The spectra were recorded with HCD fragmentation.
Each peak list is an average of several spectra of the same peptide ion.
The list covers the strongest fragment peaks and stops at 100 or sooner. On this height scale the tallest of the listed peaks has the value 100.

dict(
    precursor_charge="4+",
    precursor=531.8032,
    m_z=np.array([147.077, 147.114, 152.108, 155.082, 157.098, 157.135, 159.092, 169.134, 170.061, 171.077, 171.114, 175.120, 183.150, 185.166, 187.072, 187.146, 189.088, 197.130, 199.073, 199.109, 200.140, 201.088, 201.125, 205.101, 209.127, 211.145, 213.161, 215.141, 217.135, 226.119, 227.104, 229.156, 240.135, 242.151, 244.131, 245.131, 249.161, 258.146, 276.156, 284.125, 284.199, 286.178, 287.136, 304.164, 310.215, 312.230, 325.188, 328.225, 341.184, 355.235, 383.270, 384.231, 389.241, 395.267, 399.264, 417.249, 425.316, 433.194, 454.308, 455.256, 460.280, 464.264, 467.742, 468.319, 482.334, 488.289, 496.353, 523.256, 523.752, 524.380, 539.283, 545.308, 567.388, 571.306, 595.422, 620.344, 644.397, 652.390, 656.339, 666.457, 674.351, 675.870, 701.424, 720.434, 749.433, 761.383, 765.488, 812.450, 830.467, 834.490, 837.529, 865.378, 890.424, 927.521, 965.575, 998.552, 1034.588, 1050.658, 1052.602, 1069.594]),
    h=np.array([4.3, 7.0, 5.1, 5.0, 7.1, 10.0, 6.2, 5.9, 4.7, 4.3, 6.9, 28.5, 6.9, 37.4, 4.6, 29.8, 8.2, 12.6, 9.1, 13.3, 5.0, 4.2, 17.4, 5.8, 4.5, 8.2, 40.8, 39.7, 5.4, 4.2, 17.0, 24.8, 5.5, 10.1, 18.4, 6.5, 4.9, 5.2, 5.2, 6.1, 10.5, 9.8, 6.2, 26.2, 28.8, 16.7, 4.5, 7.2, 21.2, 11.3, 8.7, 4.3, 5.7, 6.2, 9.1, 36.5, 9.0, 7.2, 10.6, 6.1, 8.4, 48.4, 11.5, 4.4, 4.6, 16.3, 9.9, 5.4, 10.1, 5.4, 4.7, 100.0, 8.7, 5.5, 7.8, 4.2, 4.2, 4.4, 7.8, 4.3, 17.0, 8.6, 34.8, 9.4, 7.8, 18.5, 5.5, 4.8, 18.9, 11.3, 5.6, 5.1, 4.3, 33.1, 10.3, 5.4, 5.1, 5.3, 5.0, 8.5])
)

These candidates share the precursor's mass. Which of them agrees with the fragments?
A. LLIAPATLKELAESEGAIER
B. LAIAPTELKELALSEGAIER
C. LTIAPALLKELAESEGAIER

C - LTIAPALLKELAESEGAIER.

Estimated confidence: near certain
Fragment annotation: 175.120 [y1], 187.146 [a2], 197.130 [b2-H2O], 209.127 [y3^2], 215.141 [b2], 240.135 [int APA], 242.151 [int GAI], 286.178 [int TIA], 287.136 [y2-NH3], 304.164 [y2], 310.215 [b3-H2O], 328.225 [b3], 395.267 [int PALL], 399.264 [b4], 417.249 [y3], 488.289 [y4], 545.308 [y5], 656.339 [y6-H2O], 674.351 [y6], 761.383 [y7], 890.424 [y8], 1050.658 [b10]